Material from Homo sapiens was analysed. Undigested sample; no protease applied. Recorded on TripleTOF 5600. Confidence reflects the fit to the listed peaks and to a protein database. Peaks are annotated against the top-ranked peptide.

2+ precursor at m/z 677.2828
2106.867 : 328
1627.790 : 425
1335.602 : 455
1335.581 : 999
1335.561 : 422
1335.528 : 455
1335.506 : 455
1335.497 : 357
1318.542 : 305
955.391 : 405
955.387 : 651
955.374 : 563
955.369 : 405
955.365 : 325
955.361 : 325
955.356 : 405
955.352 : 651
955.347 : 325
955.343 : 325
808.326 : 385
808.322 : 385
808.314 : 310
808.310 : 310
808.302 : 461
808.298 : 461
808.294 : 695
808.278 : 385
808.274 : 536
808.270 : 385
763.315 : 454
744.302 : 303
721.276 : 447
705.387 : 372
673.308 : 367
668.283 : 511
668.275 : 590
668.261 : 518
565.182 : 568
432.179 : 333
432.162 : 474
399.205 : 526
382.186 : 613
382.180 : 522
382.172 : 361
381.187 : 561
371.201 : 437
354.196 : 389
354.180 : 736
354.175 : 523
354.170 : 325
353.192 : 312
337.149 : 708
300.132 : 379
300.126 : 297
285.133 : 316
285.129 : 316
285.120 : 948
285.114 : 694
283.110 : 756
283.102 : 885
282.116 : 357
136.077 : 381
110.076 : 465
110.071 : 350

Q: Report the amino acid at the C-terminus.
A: Glutamate, i.e. E.

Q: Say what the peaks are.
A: 285.12 y2; 283.10 b3-NH3; 668.28 precursor-H2O^2; 381.19 b4-H2O; 399.21 b4; 432.16 y3; 808.30 y7; 721.28 y6; 371.20 a4; 300.13 b3; 382.17 b4-NH3; 282.12 b3-H2O; 110.07 immonium H; 955.37 y8; 744.30 y7-CH4SO

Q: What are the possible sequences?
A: QGNVFSCSVM(ox)HE, probability 0.99